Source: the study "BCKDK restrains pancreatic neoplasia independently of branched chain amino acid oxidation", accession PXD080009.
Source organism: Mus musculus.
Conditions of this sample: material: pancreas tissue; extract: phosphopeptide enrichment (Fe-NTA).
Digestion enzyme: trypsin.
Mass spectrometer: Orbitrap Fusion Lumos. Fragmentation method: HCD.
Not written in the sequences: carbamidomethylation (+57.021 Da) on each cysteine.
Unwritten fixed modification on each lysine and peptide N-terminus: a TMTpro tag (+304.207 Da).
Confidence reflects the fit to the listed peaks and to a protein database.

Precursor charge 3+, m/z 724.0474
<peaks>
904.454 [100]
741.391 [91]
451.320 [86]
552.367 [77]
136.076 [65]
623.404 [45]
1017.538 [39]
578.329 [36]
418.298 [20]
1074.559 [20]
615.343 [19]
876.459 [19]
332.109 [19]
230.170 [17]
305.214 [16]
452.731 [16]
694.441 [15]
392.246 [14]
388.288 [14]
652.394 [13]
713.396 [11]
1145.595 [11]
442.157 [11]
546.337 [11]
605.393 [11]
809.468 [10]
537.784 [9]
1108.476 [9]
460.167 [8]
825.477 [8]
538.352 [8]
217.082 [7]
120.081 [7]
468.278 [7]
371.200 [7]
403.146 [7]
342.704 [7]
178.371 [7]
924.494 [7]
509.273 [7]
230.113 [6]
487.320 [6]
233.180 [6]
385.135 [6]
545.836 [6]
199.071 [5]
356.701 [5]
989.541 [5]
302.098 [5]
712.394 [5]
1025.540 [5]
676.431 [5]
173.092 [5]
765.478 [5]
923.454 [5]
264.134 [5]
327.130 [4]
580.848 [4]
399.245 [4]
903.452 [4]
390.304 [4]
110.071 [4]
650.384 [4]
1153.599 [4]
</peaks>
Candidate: LCYYIGATDDAATK
Conf.: 0.99
Modifications: only the fixed ones; Elemental formula: C84[13C]14H154N18[15N]4O30S; Error: -3.2 ppm; Share of listed intensity explained: 73%; Bond coverage: 13 of 13; Observed mass: 2169.120 Da; Order not fixed by the main ion series: none
Interpreted peaks: 904.454 = b4, 741.391 = b3, 451.320 = y1, 552.367 = y2, 136.076 = Y immonium, 623.404 = y3, 1017.538 = b5, 578.329 = b2, 418.298 = b1, 1074.559 = b6, 876.459 = a4, 332.109 = internal TDD, 305.214 = intact tag, 694.441 = y4, 713.396 = a3, 1145.595 = b7, 605.393 = y3-H2O, 809.468 = y5, 217.082 = internal TD, 403.146 = internal ATDD, 924.494 = y6, 230.113 = internal GAT, 199.071 = internal TD-H2O, 989.541 = a5, 302.098 = internal DDA, 1025.540 = y7, 676.431 = y4-H2O, 173.092 = internal AT, 390.304 = a1, 1153.599 = y9